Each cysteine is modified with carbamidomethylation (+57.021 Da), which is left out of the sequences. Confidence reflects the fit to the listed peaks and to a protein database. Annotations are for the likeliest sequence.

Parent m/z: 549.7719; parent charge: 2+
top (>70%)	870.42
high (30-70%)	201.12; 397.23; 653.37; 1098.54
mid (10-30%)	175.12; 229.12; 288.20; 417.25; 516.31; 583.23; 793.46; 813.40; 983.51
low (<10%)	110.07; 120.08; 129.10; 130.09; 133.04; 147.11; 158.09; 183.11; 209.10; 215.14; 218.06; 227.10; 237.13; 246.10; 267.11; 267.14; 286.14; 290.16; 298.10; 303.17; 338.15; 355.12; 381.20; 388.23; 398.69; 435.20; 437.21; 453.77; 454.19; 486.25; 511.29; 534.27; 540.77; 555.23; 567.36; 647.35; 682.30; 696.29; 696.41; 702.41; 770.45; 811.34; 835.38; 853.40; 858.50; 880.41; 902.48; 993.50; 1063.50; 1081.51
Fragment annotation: 110.07 immonium H | 133.04 immonium C(cam) | 158.09 y(1)-NH3 | 175.12 y(1) | 201.12 a(2) | 218.06 internal GC | 229.12 b(2) | 237.13 internal HV | 286.14 b(3) | 288.20 y(2) | 298.10 internal CH | 355.12 internal GCH | 398.69 y(6)-NH3++ | 417.25 y(3) | 454.19 internal GCHV | 516.31 y(4) | 540.77 precursor-H2O++ | 555.23 a(5) | 583.23 b(5) | 653.37 y(5) | 682.30 b(6) | 811.34 b(7) | 813.40 y(6) | 853.40 y(7)-NH3 | 870.42 y(7) | 983.51 y(8) | 1098.54 precursor
Rank 1: DLGCHVELR
How sure: secure
Modified residues: only the fixed ones
Calculated mass: 1097.5288 Da
Cleavages seen: 8 of 8
Order not shown by the fragments: none

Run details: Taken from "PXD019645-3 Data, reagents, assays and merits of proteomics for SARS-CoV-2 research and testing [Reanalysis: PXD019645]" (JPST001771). Conditions of this sample: material: cells. enzyme=trypsin. Mass spectrometer used: Orbitrap Fusion Lumos.